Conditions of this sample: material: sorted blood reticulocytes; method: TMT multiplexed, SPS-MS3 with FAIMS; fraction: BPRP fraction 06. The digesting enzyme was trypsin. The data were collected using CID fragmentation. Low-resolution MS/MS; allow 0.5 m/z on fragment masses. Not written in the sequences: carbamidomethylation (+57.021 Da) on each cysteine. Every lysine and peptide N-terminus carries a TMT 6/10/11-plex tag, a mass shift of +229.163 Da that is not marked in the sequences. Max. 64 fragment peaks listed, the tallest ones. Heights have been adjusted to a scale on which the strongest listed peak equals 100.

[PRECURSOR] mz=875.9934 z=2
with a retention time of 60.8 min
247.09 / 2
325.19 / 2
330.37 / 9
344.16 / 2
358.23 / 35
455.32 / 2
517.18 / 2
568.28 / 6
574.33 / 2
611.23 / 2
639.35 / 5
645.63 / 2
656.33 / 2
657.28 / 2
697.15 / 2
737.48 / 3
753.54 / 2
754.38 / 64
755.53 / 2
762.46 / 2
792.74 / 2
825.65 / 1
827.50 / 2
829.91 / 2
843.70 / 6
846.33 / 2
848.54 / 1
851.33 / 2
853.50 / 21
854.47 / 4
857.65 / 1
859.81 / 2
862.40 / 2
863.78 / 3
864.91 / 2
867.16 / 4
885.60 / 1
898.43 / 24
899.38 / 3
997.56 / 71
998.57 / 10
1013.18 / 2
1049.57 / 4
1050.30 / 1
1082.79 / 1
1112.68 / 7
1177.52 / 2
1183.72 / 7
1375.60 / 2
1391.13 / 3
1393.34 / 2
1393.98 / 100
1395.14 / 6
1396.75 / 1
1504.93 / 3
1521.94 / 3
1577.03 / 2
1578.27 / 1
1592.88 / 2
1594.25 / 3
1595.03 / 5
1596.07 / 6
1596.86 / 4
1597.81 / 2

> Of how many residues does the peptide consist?
14 amino acid residues.

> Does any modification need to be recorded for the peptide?
Negative.

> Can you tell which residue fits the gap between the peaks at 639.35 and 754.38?
The residue mass of aspartate (D) is 115.03, which matches the gap of 115.03.

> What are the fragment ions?
330.37 is a1 | 358.23 is b1 | 568.28 is b3 | 574.33 is y5 | 611.23 is a4 | 639.35 is b4 | 737.48 is b5-NH3 | 754.38 is b5 | 755.53 is b5 isotope | 853.50 is b6 | 854.47 is b6 isotope | 867.16 is parent-H2O 2+ | 898.43 is y8 | 899.38 is y8 isotope | 997.56 is y9 | 998.57 is y9 isotope | 1049.57 is b8 | 1112.68 is y10 | 1183.72 is y11 | 1375.60 is y13-H2O | 1393.98 is y13 | 1395.14 is y13 isotope

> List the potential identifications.
QPLADVPVQGGVWR
Probability: 99%

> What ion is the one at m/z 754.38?
m/z 754.38 corresponds to b5, i.e. the first 5 residues (QPLAD), charge 1+.

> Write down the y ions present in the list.
y5, y8, y9, y10, y11 and y13.

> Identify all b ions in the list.
b1, b3, b4, b5, b6 and b8.

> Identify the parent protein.
Diphthine methyltransferase (Dph7, Q9CYU6, Mus musculus), residues 273 to 286.